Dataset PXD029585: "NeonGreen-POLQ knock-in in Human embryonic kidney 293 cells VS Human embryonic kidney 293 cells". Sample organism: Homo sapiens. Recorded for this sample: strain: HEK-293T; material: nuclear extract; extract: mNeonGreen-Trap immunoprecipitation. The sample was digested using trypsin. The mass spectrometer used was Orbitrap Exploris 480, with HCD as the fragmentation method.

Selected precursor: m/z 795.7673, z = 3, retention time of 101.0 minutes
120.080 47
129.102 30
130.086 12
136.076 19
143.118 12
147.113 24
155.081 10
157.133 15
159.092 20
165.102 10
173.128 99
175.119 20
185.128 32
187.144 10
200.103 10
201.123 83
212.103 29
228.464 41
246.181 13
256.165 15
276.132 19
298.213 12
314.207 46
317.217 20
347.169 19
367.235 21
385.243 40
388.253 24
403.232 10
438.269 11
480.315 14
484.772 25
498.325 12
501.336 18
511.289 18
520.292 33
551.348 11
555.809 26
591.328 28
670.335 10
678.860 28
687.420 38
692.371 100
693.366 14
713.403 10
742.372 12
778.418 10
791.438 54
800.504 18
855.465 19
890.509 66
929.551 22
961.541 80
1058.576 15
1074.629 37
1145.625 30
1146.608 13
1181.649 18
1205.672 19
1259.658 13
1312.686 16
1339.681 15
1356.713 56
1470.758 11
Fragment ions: F immonium at 120.080 | y1-H2O at 129.102 | y1-NH3 at 130.086 | y1 at 147.113 | int LA-CO at 157.133 | W immonium at 159.092 | a2 at 173.128 | int LA at 185.128 | int QA at 200.103 | b2 at 201.123 | int NP at 212.103 | y2 at 246.181 | int ALA at 256.165 | int FQ at 276.132 | int ILA at 298.213 | b3 at 314.207 | y3 at 317.217 | int AFQ at 347.169 | b4-H2O at 367.235 | b4 at 385.243 | y4 at 388.253 | int ALAF at 403.232 | b5-H2O at 480.315 | b5 at 498.325 | y5 at 501.336 | b6-H2O at 551.348 | y12²⁺ at 678.860 | y6 at 687.420 | y7 at 800.504 | y8 at 929.551 | y9 at 1058.576 | y10 at 1145.625 | y11 at 1259.658 | y12-NH3 at 1339.681 | y12 at 1356.713 | y13 at 1470.758
Sequence: SILALAFQANPNSEEIWLAAVK
Reliability: near certain
Other candidates: -
Mods: none | Matched intensity: 56% | Cleavages seen: 17 of 21 | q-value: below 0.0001 | Protein match: Pre-mRNA-processing factor 6 (PRPF6, O94906) | Location: 629-650 | Protein's organism: Homo sapiens | Precursor neutral mass: 2384.280 Da
Further peaks fit a co-eluting peptide: ELKDAGAGLLAAAMIAVVPGYISR/3 at m/z 796.11, with y1 at 175.119 | y6 at 692.371 | b8 at 742.372 | y7 at 791.438 | y8 at 890.509 | y9 at 961.541 | y10 at 1074.629 | b13 at 1181.649 | y11 at 1205.672 | b14 at 1312.686